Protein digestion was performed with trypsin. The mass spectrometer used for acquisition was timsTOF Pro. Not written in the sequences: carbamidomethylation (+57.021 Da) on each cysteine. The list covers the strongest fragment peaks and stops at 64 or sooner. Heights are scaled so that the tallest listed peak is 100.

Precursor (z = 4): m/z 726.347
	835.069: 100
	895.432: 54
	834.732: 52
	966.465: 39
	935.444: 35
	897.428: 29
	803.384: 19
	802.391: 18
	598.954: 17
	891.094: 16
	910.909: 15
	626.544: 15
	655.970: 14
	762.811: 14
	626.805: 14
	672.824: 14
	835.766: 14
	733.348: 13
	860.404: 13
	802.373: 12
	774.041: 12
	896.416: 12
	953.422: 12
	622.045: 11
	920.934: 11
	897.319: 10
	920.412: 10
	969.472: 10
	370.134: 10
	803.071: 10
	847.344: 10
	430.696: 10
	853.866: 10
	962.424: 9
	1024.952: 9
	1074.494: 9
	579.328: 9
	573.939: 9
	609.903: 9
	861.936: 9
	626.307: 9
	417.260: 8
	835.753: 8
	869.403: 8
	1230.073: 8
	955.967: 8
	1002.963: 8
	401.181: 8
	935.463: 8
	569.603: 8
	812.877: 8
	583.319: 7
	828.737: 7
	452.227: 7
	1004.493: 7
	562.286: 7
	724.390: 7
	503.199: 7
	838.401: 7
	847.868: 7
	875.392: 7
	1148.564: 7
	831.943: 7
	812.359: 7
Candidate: VDWPSAVVEGGSSGSGLLTVAGDGSYQLR with a potassium ion in place of a proton (+37.956 Da); the site is not settled
Assignment confidence: 40%
Fragment matches: 895.432 [y8] | 966.465 [y9] | 672.824 [y27⁴⁺] | 1024.952 [y21²⁺] | 1074.494 [y22²⁺] | 579.328 [y4] | 401.181 [b3] | 838.401 [y7] | 1148.564 [y11-H2O]